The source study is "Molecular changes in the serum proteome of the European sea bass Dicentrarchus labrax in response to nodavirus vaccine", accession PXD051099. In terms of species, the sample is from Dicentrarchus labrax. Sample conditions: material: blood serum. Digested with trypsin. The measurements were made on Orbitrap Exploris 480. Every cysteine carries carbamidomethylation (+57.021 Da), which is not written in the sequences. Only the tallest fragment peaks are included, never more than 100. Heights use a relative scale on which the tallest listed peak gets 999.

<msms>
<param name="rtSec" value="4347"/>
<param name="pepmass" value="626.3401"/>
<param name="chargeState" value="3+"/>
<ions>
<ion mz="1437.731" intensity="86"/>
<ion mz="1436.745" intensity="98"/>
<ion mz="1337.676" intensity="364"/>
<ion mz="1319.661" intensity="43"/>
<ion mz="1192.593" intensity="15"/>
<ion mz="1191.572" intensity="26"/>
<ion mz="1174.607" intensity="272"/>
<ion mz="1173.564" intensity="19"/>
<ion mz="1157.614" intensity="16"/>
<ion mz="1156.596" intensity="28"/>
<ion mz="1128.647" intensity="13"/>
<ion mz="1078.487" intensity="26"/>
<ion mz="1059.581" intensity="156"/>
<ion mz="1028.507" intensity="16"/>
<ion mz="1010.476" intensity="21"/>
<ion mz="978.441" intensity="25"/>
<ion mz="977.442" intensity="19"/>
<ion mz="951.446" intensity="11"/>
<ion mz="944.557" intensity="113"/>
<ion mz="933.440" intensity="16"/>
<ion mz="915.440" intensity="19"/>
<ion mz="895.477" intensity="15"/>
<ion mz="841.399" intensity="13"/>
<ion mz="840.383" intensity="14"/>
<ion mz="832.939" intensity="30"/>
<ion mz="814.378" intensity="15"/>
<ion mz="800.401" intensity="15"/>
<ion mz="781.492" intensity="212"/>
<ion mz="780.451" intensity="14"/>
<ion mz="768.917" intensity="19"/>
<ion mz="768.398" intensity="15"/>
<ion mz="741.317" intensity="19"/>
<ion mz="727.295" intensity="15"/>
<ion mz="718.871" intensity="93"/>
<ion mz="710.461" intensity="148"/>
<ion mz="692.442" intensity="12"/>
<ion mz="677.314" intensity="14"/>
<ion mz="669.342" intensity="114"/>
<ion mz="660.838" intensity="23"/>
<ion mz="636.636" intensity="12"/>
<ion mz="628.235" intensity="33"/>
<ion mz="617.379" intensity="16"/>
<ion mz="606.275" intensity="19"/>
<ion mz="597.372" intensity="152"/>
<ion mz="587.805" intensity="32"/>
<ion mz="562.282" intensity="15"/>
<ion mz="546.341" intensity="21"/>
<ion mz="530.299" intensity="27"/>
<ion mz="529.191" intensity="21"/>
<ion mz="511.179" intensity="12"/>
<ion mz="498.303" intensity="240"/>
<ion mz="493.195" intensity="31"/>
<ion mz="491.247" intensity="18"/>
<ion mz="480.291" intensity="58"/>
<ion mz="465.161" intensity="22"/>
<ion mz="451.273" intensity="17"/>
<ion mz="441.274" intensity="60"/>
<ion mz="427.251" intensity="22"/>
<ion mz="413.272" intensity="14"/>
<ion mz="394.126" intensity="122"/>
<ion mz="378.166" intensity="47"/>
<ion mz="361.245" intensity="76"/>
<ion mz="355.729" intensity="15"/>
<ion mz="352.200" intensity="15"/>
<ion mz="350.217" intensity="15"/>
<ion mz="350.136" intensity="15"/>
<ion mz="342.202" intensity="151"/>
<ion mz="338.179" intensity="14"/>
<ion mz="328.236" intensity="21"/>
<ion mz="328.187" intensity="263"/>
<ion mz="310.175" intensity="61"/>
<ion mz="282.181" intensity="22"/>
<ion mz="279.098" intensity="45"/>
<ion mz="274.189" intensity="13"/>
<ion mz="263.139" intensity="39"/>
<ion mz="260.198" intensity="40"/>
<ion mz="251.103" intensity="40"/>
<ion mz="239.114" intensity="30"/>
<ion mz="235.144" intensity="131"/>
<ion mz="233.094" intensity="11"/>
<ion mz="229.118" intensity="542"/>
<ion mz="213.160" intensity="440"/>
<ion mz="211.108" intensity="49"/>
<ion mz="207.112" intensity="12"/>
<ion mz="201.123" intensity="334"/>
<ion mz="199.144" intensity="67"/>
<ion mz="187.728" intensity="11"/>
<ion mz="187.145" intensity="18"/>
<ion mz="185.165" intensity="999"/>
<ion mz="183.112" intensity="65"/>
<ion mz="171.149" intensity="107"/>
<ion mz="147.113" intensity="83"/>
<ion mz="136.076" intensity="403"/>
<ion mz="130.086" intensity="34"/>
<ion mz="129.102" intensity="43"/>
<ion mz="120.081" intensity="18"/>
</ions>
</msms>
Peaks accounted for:
| m/z | ion |
|---|---|
| 147.113 | y1 |
| 260.198 | y2 |
| 361.245 | y3 |
| 498.303 | y4 |
| 597.372 | y5 |
| 710.461 | y6 |
| 355.729 | y6 2+ |
| 781.492 | y7 |
| 944.557 | y8 |
| 1059.581 | y9 |
| 530.299 | y9 2+ |
| 1174.607 | y10 |
| 587.805 | y10 2+ |
| 1337.676 | y11 |
| 669.342 | y11 2+ |
| 1436.745 | y12 |
| 718.871 | y12 2+ |
| 768.398 | y13 2+ |
| 832.939 | y14 2+ |
| 213.160 | b2 |
| 342.202 | b3 |
| 441.274 | b4 |
| 129.102 | y1-H2O |
| 130.086 | y1-NH3 |
| 480.291 | y4-H2O |
| 692.442 | y6-H2O |
| 1156.596 | y10-H2O |
| 1319.661 | y11-H2O |
| 660.838 | y11-NH3 2+ |
| 915.440 | b8-H2O |
| 800.401 | b14-H2O 2+ |
| 185.165 | a2 |
| 171.149 | internal VV-CO |
| 199.144 | internal VV |
| 201.123 | internal VE-CO |
| 211.108 | internal VE-H2O |
| 229.118 | internal VE |
| 235.144 | internal VY-CO |
| 239.114 | internal HT |
| 251.103 | internal YD-CO |
| 263.139 | internal VY |
| 279.098 | internal YD |
| 310.175 | internal VEV-H2O |
| 328.187 | internal VEV |
| 350.136 | internal DYA |
| 350.217 | internal LVH |
| 352.200 | internal HTI |
| 378.166 | internal VYD |
| 394.126 | internal YDD |
| 465.161 | internal DDYA |
| 491.247 | internal EVVY |
| 493.195 | internal VYDD |
| 136.076 | Imm-Y |
Ranking:
#1 IVEVVYDDYALVHTIK (near certain)
Modifications: none | Backbone bonds with an ion: 14 of 15 | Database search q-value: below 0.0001 | Protein: Lipocalin (LIPO, E6ZIH5) | Protein's organism: Dicentrarchus labrax | Order not shown by the fragments: I1-V2